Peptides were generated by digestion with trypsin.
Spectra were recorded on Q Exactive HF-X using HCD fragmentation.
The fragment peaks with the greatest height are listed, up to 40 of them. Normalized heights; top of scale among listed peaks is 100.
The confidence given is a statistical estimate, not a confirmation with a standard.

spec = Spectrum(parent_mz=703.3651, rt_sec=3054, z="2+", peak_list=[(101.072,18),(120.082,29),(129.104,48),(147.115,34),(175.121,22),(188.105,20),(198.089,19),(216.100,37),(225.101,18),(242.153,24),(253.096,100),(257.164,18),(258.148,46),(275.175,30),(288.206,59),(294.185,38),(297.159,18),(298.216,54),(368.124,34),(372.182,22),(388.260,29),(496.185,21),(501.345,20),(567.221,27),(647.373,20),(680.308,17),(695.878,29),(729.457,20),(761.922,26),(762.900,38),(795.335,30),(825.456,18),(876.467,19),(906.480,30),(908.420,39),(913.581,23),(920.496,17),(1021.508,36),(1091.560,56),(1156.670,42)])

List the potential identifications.
NTVGQFLNEDLR - very high

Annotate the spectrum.
175.121 y1 | 288.206 y2 | 906.480 y7 | 1091.560 y9 | 216.100 b2 | 198.089 b2-H2O | 297.159 b3-H2O | 188.105 a2 | 258.148 TVG internal | 101.072 imm Q | 120.082 imm F